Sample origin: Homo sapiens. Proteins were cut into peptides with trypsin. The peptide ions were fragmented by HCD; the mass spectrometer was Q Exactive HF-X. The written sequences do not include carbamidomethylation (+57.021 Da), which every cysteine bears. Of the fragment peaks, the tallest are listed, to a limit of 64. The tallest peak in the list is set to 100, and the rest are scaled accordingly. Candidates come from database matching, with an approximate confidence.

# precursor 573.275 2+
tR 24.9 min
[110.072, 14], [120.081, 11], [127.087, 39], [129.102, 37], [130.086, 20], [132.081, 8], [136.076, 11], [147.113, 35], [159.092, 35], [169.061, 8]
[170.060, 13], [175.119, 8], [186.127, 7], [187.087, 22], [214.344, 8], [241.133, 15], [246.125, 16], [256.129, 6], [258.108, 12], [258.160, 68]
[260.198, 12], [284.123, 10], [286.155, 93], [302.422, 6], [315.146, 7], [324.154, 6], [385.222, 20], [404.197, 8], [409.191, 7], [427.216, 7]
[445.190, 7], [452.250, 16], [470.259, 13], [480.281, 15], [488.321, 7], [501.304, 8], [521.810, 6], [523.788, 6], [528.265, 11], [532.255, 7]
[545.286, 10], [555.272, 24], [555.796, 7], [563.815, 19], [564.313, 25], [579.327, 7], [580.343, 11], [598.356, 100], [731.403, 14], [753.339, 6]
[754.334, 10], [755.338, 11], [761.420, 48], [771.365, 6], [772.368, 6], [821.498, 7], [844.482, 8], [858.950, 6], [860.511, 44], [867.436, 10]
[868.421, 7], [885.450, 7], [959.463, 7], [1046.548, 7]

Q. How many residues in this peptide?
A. 9 residues in total.

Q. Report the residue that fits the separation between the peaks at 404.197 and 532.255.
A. The separation is 128.058, consistent with glutamine (Q) at residue mass 128.059.

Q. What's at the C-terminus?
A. The residue is lysine (K).

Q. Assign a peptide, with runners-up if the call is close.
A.
- WVDNVQCPK	secure

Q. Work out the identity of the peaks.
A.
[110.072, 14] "?", [120.081, 11] "?", [127.087, 39] "?", [129.102, 37] "y1-H2O", [130.086, 20] "y1-NH3", [132.081, 8] "?", [136.076, 11] "?", [147.113, 35] "y1", [159.092, 35] "immonium W", [169.061, 8] "?"
[170.060, 13] "?", [175.119, 8] "?", [186.127, 7] "?", [187.087, 22] "?", [214.344, 8] "?", [241.133, 15] "?", [246.125, 16] "?", [256.129, 6] "?", [258.108, 12] "?", [258.160, 68] "a2"
[260.198, 12] "?", [284.123, 10] "?", [286.155, 93] "b2", [302.422, 6] "?", [315.146, 7] "?", [324.154, 6] "?", [385.222, 20] "?", [404.197, 8] "y3", [409.191, 7] "?", [427.216, 7] "?"
[445.190, 7] "?", [452.250, 16] "?", [470.259, 13] "?", [480.281, 15] "?", [488.321, 7] "?", [501.304, 8] "?", [521.810, 6] "?", [523.788, 6] "?", [528.265, 11] "?", [532.255, 7] "y4"
[545.286, 10] "?", [555.272, 24] "?", [555.796, 7] "?", [563.815, 19] "?", [564.313, 25] "?", [579.327, 7] "?", [580.343, 11] "?", [598.356, 100] "?", [731.403, 14] "?", [753.339, 6] "?"
[754.334, 10] "?", [755.338, 11] "?", [761.420, 48] "?", [771.365, 6] "?", [772.368, 6] "?", [821.498, 7] "?", [844.482, 8] "?", [858.950, 6] "?", [860.511, 44] "?", [867.436, 10] "?"
[868.421, 7] "?", [885.450, 7] "?", [959.463, 7] "y8", [1046.548, 7] "?"

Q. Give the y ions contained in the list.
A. y1, y3, y4 and y8.

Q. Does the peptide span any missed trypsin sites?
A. No missed cleavages.

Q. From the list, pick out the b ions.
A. b2.